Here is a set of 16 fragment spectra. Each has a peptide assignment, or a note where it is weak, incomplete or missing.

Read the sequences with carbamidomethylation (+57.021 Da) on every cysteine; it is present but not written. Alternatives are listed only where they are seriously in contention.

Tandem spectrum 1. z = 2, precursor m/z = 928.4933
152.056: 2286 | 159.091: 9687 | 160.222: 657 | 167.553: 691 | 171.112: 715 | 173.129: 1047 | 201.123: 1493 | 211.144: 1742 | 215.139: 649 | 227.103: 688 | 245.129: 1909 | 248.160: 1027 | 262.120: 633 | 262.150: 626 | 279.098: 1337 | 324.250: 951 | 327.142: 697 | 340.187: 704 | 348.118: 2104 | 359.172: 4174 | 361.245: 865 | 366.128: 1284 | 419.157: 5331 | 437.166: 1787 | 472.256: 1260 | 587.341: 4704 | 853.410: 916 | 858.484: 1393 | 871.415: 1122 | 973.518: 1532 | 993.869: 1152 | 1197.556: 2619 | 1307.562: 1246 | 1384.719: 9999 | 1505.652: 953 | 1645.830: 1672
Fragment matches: 248.160 is y2 +TK, 361.245 is y3 +L, 587.341 is y5 +PE, 858.484 is y8 +LGT, 973.518 is y9 +D, 1384.719 is y13, 1645.830 is y15 +FN, 211.144 is b2 +IP, 472.256 is b4 +FN, 340.187 is PEL internal, 359.172 is PFN internal
Interpretation: IPFNPNSLDLGTPELTK
Confidence: probable
Mods: none
Elemental formula: C84H134N20O27
Intensity explained: 41%
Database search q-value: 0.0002

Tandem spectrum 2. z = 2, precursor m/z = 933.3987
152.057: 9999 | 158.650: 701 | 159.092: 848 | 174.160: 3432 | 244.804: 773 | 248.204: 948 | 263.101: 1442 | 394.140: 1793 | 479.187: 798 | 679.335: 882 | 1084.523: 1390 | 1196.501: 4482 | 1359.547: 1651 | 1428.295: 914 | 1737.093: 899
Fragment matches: 1196.501 is y10, 1359.547 is y11 +Y, 263.101 is b2 +DF, 394.140 is b3 +M
Interpretation: DFMIYPEYTDSDDVR
Confidence: probable
Mods: none
Elemental formula: C82H116N18O30S
Intensity explained: 30%
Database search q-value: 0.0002

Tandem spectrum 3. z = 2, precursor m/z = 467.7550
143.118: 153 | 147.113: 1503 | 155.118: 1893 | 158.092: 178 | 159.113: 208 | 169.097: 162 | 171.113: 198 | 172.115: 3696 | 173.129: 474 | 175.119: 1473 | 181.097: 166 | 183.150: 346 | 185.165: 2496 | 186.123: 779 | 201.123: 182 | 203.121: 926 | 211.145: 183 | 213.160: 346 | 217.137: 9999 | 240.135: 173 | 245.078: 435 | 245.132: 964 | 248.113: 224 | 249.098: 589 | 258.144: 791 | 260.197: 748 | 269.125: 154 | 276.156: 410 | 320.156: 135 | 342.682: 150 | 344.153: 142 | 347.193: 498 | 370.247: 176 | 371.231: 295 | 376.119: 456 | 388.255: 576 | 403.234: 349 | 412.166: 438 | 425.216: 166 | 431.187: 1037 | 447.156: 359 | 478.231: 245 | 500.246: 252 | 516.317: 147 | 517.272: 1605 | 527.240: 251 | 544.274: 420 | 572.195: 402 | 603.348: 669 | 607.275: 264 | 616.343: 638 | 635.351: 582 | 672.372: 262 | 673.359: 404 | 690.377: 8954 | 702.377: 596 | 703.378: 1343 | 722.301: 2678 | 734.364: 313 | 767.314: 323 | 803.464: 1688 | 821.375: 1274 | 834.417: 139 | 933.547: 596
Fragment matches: 147.113 is y1 +K, 260.197 is y2 +L, 388.255 is y3 +Q, 516.317 is y4 +Q, 603.348 is y5 +S, 690.377 is y6 +S, 803.464 is y7 +I, 245.132 is b2 +MI, 370.247 is y3-H2O, 371.231 is y3-NH3, 672.372 is y6-H2O, 673.359 is y6-NH3, 217.137 is a2, 173.129 is IS-CO internal, 201.123 is IS internal, 431.187 is SSQQ internal
Interpretation: MISSQQLK
Confidence: confident
Mods: none
Elemental formula: C39H71N11O13S
Intensity explained: 48%
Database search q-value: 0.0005

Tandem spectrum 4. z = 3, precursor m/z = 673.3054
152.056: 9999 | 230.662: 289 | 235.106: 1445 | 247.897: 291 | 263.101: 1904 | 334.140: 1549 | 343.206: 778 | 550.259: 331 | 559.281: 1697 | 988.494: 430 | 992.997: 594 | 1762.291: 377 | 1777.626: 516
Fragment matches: 343.206 is y3 +PAR, 559.281 is y5 +SE, 263.101 is b2 +DF, 334.140 is b3 +A, 235.106 is a2
Interpretation: DFAFIEYESEDLSEPAR
Confidence: probable
Mods: none
Elemental formula: C90H128N20O33
Intensity explained: 37%
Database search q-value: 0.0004

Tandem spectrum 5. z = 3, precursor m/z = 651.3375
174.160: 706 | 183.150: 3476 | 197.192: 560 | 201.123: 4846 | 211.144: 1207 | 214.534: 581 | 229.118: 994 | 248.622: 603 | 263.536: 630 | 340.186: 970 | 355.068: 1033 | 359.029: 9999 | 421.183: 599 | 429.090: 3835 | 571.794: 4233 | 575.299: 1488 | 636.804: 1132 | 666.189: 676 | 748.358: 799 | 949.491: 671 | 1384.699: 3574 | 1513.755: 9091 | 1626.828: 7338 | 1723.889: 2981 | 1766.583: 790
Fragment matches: 575.299 is y4, 571.794 is y9^2, 1384.699 is y11 +LE, 1513.755 is y12 +E, 1626.828 is y13 +L, 1723.889 is y14 +P, 229.118 is b2 +DI, 748.358 is y12-H2O^2, 201.123 is a2, 183.150 is IP-CO internal, 211.144 is IP internal, 340.186 is PLE internal
Interpretation: DIPLELEPELEVDERR
Confidence: probable
Mods: none
Elemental formula: C84H138N22O31
Intensity explained: 65%
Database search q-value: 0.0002

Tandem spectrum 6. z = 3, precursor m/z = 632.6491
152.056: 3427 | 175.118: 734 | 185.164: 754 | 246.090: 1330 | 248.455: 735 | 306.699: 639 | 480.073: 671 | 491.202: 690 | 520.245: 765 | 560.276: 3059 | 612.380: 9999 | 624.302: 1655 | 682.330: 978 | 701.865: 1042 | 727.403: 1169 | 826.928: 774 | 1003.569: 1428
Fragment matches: 175.118 is y1 +R, 612.380 is y5, 306.699 is y5^2, 727.403 is y6 +D, 701.865 is y12^2, 246.090 is b2 +MN
Interpretation: MNTFGDEVFKDPQVLR
Confidence: probable
Mods: none
Elemental formula: C84H130N22O26S
Intensity explained: 50%
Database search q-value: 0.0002

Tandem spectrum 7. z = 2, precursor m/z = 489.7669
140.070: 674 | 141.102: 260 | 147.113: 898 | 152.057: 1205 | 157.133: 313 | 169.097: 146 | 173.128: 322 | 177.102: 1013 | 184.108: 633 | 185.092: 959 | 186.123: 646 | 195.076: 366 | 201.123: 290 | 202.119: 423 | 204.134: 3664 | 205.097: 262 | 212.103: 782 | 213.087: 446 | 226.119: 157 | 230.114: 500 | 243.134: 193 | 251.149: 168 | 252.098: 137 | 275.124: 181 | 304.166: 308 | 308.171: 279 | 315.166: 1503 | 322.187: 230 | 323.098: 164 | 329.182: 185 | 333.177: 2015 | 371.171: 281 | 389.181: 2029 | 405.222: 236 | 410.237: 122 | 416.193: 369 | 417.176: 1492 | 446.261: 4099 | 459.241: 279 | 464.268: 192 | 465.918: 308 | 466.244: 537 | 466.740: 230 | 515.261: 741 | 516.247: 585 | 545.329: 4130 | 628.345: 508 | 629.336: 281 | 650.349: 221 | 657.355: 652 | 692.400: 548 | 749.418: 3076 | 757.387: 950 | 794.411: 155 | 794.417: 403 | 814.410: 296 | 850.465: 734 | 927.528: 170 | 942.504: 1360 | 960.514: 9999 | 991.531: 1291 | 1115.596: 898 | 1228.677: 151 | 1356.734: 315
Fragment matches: 147.113 is y1 +K, 204.134 is y2 +G, 333.177 is y3 +E, 446.261 is y4 +L, 545.329 is y5 +V, 692.400 is y6 +F, 749.418 is y7 +G, 850.465 is y8 +T, 230.114 is b2 +QT, 186.123 is y2-H2O, 315.166 is y3-H2O, 212.103 is b2-H2O, 213.087 is b2-NH3, 416.193 is b4-H2O, 417.176 is b4-NH3, 515.261 is b5-H2O, 516.247 is b5-NH3, 628.345 is b6-H2O, 757.387 is b7-H2O, 814.410 is b8-H2O, 202.119 is a2, 177.102 is GF-CO internal, 205.097 is GF internal, 243.134 is LE internal, 304.166 is GFV internal
Interpretation: QTGFVLEGK
Confidence: confident
Mods: none
Elemental formula: C44H71N11O14
Intensity explained: 53%
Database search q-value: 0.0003

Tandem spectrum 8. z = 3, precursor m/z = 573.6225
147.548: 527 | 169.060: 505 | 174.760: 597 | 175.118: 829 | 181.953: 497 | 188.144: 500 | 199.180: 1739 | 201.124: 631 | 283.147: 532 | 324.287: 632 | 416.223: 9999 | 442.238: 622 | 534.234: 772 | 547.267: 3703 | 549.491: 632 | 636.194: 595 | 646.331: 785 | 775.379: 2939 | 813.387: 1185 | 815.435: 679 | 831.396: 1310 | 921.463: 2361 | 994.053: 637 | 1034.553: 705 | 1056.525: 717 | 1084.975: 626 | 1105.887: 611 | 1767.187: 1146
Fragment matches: 175.118 is y1 +R, 416.223 is y4 +PGS, 547.267 is y5 +M, 646.331 is y6 +V, 775.379 is y7 +E, 831.396 is b7, 813.387 is b7-H2O, 442.238 is EGRV internal
Interpretation: EEGRVPYLEVMPGSR
Confidence: probable
Mods: none
Elemental formula: C74H119N21O24S
Intensity explained: 58%
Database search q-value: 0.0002

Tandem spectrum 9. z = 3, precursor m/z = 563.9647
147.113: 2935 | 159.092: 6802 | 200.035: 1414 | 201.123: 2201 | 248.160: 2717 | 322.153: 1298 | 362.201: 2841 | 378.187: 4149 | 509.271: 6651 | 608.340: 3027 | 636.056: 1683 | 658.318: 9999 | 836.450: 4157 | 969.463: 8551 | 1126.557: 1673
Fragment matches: 147.113 is y1 +K, 248.160 is y2 +T, 362.201 is y3 +N, 509.271 is y4 +F, 608.340 is y5 +V, 836.450 is y7 +DL, 201.123 is b2 +LS, 658.318 is b6, 378.187 is b7^2 +P, 969.463 is b9 +VD
Interpretation: LSDRGEPVDLVFNTK
Confidence: confident
Mods: none
Elemental formula: C74H120N20O25
Intensity explained: 79%
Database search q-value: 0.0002

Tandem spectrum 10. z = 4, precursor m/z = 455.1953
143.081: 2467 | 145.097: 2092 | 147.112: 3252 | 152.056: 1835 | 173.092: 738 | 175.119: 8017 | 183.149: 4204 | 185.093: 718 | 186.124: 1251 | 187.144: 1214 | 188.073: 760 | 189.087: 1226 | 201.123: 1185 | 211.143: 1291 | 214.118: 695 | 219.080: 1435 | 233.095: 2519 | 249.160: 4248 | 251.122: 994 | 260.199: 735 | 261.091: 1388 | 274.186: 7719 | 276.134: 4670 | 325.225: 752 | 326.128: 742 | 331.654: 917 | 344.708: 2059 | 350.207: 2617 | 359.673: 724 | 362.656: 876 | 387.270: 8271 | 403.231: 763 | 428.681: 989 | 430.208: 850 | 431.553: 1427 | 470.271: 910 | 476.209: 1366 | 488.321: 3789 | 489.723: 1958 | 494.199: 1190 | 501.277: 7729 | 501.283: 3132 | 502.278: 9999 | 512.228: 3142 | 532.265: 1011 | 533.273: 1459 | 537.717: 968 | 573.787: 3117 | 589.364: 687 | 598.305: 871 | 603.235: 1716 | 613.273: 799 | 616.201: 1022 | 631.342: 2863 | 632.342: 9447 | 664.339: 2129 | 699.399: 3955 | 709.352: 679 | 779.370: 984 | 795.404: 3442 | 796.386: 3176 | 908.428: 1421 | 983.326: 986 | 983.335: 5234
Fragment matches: 175.119 is y1 +R, 274.186 is y2 +V, 387.270 is y3 +L, 488.321 is y4 +T, 589.364 is y5 +T, 476.209 is y12^3, 261.091 is b2 +ME, 983.335 is b8, 233.095 is a2
Interpretation: MEMHHDSDMDTTLVR
Confidence: confident
Mods: none
Elemental formula: C72H116N22O27S3
Intensity explained: 25%
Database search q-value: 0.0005

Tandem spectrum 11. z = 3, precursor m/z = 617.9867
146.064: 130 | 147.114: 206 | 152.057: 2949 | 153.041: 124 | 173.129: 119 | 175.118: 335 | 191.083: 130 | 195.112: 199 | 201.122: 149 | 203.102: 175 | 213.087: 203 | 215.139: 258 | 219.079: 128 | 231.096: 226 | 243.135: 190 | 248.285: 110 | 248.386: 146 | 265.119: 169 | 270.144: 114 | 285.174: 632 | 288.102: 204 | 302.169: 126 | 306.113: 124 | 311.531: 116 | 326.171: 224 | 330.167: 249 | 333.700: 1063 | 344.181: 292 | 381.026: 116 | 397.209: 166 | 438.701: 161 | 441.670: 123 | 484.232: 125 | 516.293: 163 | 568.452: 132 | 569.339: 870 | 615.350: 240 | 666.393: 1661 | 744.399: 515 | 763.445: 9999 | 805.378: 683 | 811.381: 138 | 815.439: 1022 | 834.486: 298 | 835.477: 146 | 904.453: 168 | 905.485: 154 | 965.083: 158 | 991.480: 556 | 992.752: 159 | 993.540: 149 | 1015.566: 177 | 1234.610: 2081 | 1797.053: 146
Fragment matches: 175.118 is y1 +R, 569.339 is y5, 285.174 is y5^2, 666.393 is y6 +P, 333.700 is y6^2, 763.445 is y7 +P, 834.486 is y8 +A, 231.096 is b2 +ET, 344.181 is b3 +L, 213.087 is b2-H2O, 326.171 is b3-H2O, 397.209 is b4-H2O, 484.232 is b5-H2O, 203.102 is a2, 173.129 is IS-CO internal, 195.112 is PP internal, 201.122 is IS internal, 215.139 is TL internal
Interpretation: ETLASTSDAAAAPPPPISR
Confidence: probable
Mods: none
Elemental formula: C79H130N22O29
Intensity explained: 58%
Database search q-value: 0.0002

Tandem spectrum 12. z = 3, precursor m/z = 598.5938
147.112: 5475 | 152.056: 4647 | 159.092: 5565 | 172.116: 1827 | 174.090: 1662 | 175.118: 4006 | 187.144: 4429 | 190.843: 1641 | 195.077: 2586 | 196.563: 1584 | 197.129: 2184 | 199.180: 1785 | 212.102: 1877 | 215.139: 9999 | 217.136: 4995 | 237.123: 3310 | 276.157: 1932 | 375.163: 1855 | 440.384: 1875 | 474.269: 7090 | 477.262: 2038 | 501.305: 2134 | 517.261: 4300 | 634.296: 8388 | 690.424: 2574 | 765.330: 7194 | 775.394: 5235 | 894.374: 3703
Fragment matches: 175.118 is y1 +R, 474.269 is y4 +GIE, 634.296 is y5 +C, 765.330 is y6 +M, 894.374 is y7 +E, 375.163 is b3-H2O, 237.123 is a2
Interpretation: TYQLCYAEMCGIER
Confidence: probable
Mods: only the fixed ones
Elemental formula: C75H116N20O25S3
Intensity explained: 34%
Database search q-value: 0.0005

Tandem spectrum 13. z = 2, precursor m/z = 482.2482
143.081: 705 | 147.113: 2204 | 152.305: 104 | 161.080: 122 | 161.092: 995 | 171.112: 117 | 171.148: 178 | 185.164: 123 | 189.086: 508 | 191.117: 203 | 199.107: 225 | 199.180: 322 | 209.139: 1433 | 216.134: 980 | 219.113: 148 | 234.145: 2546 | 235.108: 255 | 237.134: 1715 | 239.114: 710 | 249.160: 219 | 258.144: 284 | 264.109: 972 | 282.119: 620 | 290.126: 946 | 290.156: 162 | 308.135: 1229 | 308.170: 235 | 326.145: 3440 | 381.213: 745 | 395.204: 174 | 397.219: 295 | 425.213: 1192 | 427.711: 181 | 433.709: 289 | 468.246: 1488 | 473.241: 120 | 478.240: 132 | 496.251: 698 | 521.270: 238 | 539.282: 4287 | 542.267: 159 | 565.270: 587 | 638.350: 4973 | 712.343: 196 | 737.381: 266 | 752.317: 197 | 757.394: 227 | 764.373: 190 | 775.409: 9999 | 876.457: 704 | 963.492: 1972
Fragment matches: 147.113 is y1 +K, 234.145 is y2 +S, 381.213 is y3 +F, 468.246 is y4 +S, 539.282 is y5 +A, 638.350 is y6 +V, 775.409 is y7 +H, 876.457 is y8 +T, 189.086 is b2 +ST, 326.145 is b3 +H, 425.213 is b4 +V, 496.251 is b5 +A, 216.134 is y2-H2O, 521.270 is y5-H2O, 757.394 is y7-H2O, 308.135 is b3-H2O, 478.240 is b5-H2O, 565.270 is b6-H2O, 712.343 is b7-H2O, 161.092 is a2, 397.219 is a4, 473.241 is p-H2O^2, 963.492 is p, 171.112 is VA internal, 209.139 is HV-CO internal, 235.108 is SF internal, 237.134 is HV internal, 239.114 is TH internal, 258.144 is VAS internal, 308.170 is HVA internal, 395.204 is HVAS internal
Interpretation: STHVASFSK
Confidence: confident
Mods: none
Elemental formula: C42H66N12O14
Intensity explained: 88%
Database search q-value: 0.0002

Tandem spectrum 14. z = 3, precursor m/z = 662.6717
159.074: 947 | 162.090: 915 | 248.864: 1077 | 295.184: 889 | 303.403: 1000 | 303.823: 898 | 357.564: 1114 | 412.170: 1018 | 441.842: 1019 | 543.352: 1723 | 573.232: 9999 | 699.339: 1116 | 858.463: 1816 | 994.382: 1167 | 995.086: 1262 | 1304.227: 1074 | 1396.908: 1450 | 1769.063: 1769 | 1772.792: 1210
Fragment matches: 543.352 is y5, 858.463 is y7 +WE, 699.339 is b7
Interpretation: EAVGDNLVACVWEPSIVK
Confidence: possible

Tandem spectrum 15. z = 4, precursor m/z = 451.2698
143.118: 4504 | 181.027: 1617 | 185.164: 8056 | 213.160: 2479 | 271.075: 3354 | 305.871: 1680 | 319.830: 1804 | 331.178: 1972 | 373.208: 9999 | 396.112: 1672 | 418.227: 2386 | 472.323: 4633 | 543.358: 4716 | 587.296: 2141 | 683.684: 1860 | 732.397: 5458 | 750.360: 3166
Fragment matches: 373.208 is y3 +PEK, 213.160 is b2 +IV, 185.164 is a2, 587.296 is PFRGE internal, 750.360 is PFRGEY internal
Interpretation: IVPFRGEYLLLKPEK
Confidence: possible

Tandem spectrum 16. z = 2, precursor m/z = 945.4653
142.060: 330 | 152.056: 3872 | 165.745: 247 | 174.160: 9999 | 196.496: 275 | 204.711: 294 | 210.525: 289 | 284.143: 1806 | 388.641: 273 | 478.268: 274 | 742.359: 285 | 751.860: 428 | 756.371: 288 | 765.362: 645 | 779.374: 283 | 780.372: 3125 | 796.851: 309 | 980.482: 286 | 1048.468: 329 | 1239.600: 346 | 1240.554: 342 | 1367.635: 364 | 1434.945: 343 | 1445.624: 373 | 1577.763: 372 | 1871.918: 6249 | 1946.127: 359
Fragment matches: 780.372 is y6, 980.482 is y8 +SI, 1239.600 is y10 +MQ, 1367.635 is y11 +Q, 1577.763 is y13 +PI, 765.362 is b7-NH3
Interpretation: QPSPIQMQSIPFMTER
Confidence: probable
Mods: none
Elemental formula: C82H132N22O25S2
Intensity explained: 16%
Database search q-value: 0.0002

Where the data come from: Sample organism: Caenorhabditis elegans. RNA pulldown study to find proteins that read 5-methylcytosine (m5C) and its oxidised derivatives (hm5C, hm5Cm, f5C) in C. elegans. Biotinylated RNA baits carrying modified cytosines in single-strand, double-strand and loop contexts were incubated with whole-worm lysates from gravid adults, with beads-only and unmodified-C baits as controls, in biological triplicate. The enzyme used for digestion was trypsin. Analysis was carried out on Q Exactive. Note that fragments of known charge are reported as if singly charged.